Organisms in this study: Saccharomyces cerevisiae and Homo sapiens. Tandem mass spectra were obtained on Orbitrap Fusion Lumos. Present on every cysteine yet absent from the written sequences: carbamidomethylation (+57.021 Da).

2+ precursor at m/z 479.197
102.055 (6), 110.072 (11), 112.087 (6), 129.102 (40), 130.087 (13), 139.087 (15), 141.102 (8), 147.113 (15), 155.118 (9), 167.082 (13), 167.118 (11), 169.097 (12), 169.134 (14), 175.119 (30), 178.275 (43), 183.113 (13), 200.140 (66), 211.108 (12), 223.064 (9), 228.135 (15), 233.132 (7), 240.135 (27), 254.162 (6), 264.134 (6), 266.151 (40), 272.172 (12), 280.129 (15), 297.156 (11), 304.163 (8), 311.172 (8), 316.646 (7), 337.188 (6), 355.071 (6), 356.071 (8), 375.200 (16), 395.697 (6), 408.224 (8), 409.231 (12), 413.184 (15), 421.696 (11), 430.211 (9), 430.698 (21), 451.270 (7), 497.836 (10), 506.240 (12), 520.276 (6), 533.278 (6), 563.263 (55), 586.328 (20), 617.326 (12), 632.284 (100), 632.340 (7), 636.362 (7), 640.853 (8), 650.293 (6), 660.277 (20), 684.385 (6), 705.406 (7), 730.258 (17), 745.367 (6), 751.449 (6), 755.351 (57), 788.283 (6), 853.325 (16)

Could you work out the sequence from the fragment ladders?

The precursor appears at m/z 479.197 with charge 2+; its neutral mass is 956.379 Da.

Stepping through the y ions from the C-terminus, beginning from water plus a proton (19.018):
y1 175.119: +156.101 = R
y2 304.163: +129.044 = E
y3 375.200: +71.037 = A
y4 506.240: +131.040 = M
y5 563.263: +57.023 = G
y6 730.258: +166.995 = S(+79.97)
Subtracting the last y ion from MH+: 227.13 = a mass that would fit A + R, or L/I + N, or Q + V

That gives (227.13 Da)S(+79.97)GMAER; these steps do not settle the rest.

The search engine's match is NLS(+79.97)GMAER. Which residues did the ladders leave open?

NL weighs 227.127, for the gap of 227.13.
Whole peptide: calculated 956.379 Da, measured 956.379.

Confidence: confident
Matched peaks: y1+ 175.12, y2+ 304.16, y3+ 375.20, y4+ 506.24, y5+ 563.26, y6+ 730.26, b2+ 228.14, y6-H3PO4+ 632.28, y6-H3PO4++ 316.65, y7-H3PO4+ 745.37, b2-NH3+ 211.11, b3-H3PO4+ 297.16, a2+ 200.14, precursor-H3PO4++ 430.21, internal S(+79.97)GM 356.07, immonium E 102.06, immonium R-NH3 112.09